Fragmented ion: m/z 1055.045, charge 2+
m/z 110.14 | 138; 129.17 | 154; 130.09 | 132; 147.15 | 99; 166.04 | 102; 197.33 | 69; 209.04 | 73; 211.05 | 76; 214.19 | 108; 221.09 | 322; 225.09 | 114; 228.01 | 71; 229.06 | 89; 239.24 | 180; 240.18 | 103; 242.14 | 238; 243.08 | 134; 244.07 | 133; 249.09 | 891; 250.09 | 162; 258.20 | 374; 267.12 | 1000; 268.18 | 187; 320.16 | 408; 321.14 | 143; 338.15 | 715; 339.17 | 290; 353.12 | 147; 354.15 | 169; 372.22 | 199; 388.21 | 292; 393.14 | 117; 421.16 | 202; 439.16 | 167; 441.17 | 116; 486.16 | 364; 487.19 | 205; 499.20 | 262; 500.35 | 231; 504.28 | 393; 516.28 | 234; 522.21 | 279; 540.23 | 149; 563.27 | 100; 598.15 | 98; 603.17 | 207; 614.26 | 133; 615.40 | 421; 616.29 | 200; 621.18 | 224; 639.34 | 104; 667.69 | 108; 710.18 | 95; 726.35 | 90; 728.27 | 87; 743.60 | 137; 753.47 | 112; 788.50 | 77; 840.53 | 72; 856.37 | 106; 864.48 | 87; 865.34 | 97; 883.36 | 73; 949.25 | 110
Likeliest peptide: EHATTVNELEELQVQLQK [0.99]
Elemental formula: C90H149N25O33 | Explained intensity: 44% | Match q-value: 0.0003 | Measured neutral mass: 2108.075 Da
Assigned peaks:
m/z 110.14 | 138 immonium H; 129.17 | 154 ?; 130.09 | 132 ?; 147.15 | 99 y1; 166.04 | 102 ?; 197.33 | 69 ?; 209.04 | 73 ?; 211.05 | 76 ?; 214.19 | 108 ?; 221.09 | 322 ?; 225.09 | 114 ?; 228.01 | 71 ?; 229.06 | 89 ?; 239.24 | 180 ?; 240.18 | 103 ?; 242.14 | 238 ?; 243.08 | 134 ?; 244.07 | 133 ?; 249.09 | 891 b2-H2O; 250.09 | 162 ?; 258.20 | 374 ?; 267.12 | 1000 b2; 268.18 | 187 ?; 320.16 | 408 b3-H2O; 321.14 | 143 ?; 338.15 | 715 b3; 339.17 | 290 ?; 353.12 | 147 ?; 354.15 | 169 ?; 372.22 | 199 ?; 388.21 | 292 y3; 393.14 | 117 ?; 421.16 | 202 b4-H2O; 439.16 | 167 b4; 441.17 | 116 ?; 486.16 | 364 ?; 487.19 | 205 ?; 499.20 | 262 ?; 500.35 | 231 ?; 504.28 | 393 ?; 516.28 | 234 y4; 522.21 | 279 b5-H2O; 540.23 | 149 b5; 563.27 | 100 ?; 598.15 | 98 ?; 603.17 | 207 ?; 614.26 | 133 ?; 615.40 | 421 y5; 616.29 | 200 y5 isotope; 621.18 | 224 ?; 639.34 | 104 b6; 667.69 | 108 ?; 710.18 | 95 ?; 726.35 | 90 ?; 728.27 | 87 ?; 743.60 | 137 ?; 753.47 | 112 b7; 788.50 | 77 b14-H2O++; 840.53 | 72 ?; 856.37 | 106 ?; 864.48 | 87 b8-H2O; 865.34 | 97 b8-NH3; 883.36 | 73 ?; 949.25 | 110 ?

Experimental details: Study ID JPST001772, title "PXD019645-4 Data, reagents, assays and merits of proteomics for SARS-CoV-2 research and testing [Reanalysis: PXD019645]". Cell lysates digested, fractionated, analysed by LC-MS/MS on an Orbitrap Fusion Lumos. Digested with trypsin. Measurements were performed with Orbitrap Fusion Lumos as the instrument. Fragment m/z values are accurate only to about 0.5.